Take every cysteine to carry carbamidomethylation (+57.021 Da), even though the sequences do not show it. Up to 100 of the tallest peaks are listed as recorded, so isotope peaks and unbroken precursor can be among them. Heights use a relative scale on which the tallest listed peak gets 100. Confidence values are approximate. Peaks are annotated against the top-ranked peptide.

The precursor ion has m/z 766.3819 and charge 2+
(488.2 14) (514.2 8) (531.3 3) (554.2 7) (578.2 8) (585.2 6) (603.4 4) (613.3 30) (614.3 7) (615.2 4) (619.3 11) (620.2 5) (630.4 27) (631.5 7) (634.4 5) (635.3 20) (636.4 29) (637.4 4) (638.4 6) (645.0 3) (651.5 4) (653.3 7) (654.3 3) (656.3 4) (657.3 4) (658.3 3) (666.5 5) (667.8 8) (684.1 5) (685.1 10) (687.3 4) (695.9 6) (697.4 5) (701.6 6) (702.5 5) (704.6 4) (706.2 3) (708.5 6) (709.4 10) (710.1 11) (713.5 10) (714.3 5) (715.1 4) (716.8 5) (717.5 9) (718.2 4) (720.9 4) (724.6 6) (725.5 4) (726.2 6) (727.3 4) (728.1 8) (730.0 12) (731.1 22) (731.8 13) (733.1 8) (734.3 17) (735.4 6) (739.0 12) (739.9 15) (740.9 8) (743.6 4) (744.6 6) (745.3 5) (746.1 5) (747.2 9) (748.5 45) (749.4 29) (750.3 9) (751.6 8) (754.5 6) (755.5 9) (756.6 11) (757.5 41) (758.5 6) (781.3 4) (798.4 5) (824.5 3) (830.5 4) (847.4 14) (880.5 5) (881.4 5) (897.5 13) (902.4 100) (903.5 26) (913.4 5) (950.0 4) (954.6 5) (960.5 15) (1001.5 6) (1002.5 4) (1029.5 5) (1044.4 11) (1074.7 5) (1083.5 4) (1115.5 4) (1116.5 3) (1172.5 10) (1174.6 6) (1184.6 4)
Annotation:
m/z 488.2: y4
m/z 619.3: y5
m/z 734.3: y6
m/z 902.4: y8
m/z 1001.5: y9
m/z 1115.5: y10
m/z 1172.5: y11
m/z 636.4: y12++
m/z 531.3: b5
m/z 630.4: b6
m/z 798.4: b8
m/z 913.4: b9
m/z 1044.4: b10
m/z 514.2: b5-NH3
m/z 613.3: b6-NH3
m/z 709.4: b7-H2O
m/z 757.5: parent-H2O++
m/z 614.3: b6-NH3 isotope
m/z 620.2: y5 isotope
m/z 631.5: b6 isotope
m/z 735.4: y6 isotope
m/z 903.5: y8 isotope
m/z 1002.5: y9 isotope
m/z 1116.5: y10 isotope
Top hit: IFVGNVPADMPSER
Match probability: 99%
Precursor error: -0.5 ppm
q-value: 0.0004

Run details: The protease here was trypsin. The fragmentation method was CID. The fragment scans are low resolution (about ±0.5 m/z).